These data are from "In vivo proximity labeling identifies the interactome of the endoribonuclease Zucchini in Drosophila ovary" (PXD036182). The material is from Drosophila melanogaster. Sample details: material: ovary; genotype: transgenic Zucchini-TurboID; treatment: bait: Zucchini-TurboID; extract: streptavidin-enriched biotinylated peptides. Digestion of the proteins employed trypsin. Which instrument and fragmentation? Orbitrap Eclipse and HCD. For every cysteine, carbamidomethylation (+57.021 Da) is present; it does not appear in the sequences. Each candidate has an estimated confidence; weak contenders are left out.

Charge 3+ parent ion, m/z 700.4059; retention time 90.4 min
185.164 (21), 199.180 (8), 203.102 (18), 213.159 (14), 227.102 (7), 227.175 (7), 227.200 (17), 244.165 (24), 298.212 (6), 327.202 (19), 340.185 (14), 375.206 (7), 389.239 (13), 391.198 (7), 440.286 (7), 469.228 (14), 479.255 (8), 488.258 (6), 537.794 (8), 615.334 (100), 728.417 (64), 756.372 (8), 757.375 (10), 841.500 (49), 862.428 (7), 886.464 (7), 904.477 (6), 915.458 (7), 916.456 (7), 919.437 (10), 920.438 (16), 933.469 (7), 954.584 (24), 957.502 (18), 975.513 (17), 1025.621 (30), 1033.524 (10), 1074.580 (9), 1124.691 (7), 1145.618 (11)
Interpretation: IVNLYAETAVALLLPELEK [99%]
Modifications: none | Error: +1.6 ppm | Intensity explained: 74% | Cleavages seen: 11 of 18 | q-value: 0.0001 | Protein: Lethal (3) 80Fj, isoform A (l(3)80Fj, Q7PLL6) | Residues: 1762-1780 | Protein's organism: Drosophila melanogaster | Residues whose order the peaks leave open: I1-V2, Y5-T8, P15-E16, L17-K19
Peak labels:
| m/z | ion |
|---|---|
| 185.164 | a2 |
| 199.180 | int(LL-CO) |
| 213.159 | b2 |
| 227.102 | int(PE) |
| 227.175 | int(LL) |
| 298.212 | int(ALL) |
| 327.202 | b3 |
| 340.185 | int(LPE) |
| 389.239 | y3 |
| 391.198 | int(NLY) |
| 440.286 | b4 |
| 469.228 | int(PELE) |
| 615.334 | y5 |
| 728.417 | y6 |
| 841.500 | y7 |
| 886.464 | b8-H2O |
| 904.477 | b8 |
| 954.584 | y8 |
| 957.502 | b9-H2O |
| 975.513 | b9 |
| 1025.621 | y9 |
| 1074.580 | b10 |
| 1124.691 | y10 |
| 1145.618 | b11 |
Looks chimeric with: ITM(+15.99)LSQGVSMLYSFFMPK (3+, m/z 699.35): y2 244.165, y3 375.206, y6 756.372, y7 919.437, b9 933.469